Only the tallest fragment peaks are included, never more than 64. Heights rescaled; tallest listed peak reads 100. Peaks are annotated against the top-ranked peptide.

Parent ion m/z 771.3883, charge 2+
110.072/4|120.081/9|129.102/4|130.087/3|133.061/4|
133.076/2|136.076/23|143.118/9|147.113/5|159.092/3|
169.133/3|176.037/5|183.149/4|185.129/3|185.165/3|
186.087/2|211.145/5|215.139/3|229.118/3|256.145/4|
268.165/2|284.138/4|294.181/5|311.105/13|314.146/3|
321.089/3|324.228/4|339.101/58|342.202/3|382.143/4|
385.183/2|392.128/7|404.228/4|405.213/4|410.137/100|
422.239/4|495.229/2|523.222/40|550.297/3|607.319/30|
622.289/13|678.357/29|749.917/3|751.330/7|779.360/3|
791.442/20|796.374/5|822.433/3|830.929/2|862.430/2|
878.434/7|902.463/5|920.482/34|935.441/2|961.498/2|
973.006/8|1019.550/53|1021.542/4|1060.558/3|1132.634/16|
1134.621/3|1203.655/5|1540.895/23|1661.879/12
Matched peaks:
mz,ion
147.113,y1+
294.181,y2+
422.239,y3+
550.297,y4+
607.319,y5+
678.357,y6+
791.442,y7+
920.482,y8+
1019.550,y9+
1132.634,y10+
176.037,b1+
339.101,b2+
410.137,b3+
523.222,b4+
622.289,b5+
751.330,b6+
129.102,y1-H2O+
130.087,y1-NH3+
404.228,y3-H2O+
405.213,y3-NH3+
321.089,b2-H2O+
392.128,b3-H2O+
311.105,a2+
382.143,a3+
495.229,a4+
185.129,internal AI
186.087,internal GQ
229.118,internal VE
314.146,internal GQQ
342.202,internal IVE
385.183,internal AGQQ
120.081,F immonium
136.076,Y immonium
Plausible peptides:
#1 [+27.9949]-M[+15.9949]YAIVEIAGQQFK (confidence 0.90)
Modifications: formylation on the N-terminus and oxidation on M1
Error: +1.6 ppm
Intensity explained: 78%
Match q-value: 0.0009
Taxon: Flavobacterium johnsoniae
Observed mass: 1540.762 Da
Order not shown by the fragments: none

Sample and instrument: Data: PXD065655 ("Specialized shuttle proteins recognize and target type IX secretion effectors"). The sample analysed here came from Flavobacterium johnsoniae. The study asks which PorP/SprF-like shuttle proteins recognize Type B C-terminal domains (CTDs) of type IX secretion substrates in Flavobacterium johnsoniae. Strains producing sfGFP fused to various CTDs, or periplasmic sfGFP as a control, were cross-linked and anti-GFP pull-downs were analysed by label-free quantitative proteomics, with three biological replicates each injected three times. Cells cross-linked with DSSO, lysed in DDM, anti-GFP agarose pull-down, short SDS-PAGE stacking, in-gel trypsin digest; nanoLC C18 50 cm, Q Exactive Plus, data-dependent top-10 HCD, label-free quantification. Recorded for this sample: strain: CJ1827 (streptomycin-resistant derivative of ATCC 17061); material: cell lysate; medium: Casitone Yeast Extract (CYE); extract: anti-GFP co-immunoprecipitation after DSSO cross-linking. Proteins were digested with trypsin. The mass spectrometer was Q Exactive Plus. Charge deconvolution was applied to those fragments whose charge was readable.